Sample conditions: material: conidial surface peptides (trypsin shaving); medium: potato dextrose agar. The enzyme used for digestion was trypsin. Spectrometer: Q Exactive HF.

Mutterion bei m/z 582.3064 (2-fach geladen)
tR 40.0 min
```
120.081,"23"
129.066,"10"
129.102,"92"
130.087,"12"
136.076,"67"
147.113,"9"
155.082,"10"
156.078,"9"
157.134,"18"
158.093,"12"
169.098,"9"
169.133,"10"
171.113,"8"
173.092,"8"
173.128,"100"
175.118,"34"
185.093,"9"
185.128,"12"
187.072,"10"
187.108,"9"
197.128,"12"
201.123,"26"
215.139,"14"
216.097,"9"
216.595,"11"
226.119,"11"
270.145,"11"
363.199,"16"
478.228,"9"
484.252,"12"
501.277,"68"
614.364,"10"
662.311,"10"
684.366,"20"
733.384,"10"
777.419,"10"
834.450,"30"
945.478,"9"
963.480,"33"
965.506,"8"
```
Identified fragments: 175.118 -> y1 | 501.277 -> y5 | 614.364 -> y6 | 777.419 -> y7 | 834.450 -> y8 | 963.480 -> y9 | 201.123 -> b2 | 158.093 -> y1-17 | 484.252 -> y5-17 | 945.478 -> y9-18 | 173.128 -> a2 | 155.082 -> int(AT-18) | 169.098 -> int(PA) | 173.092 -> int(AT) | 187.072 -> int(EG) | 270.145 -> int(PAT) | 136.076 -> immonium Y
Proposed peptide: TVEGYIPATGR [0.99]
Chemical formula: C51H82N14O17
Calculated mass: 1162.5982 Da
Mass error: +0.0 ppm
Matched intensity: 57%
Backbone bonds with an ion: 6 of 10
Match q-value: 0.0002
Precursor neutral mass: 1162.598 Da
Termini: one end was not made by the enzyme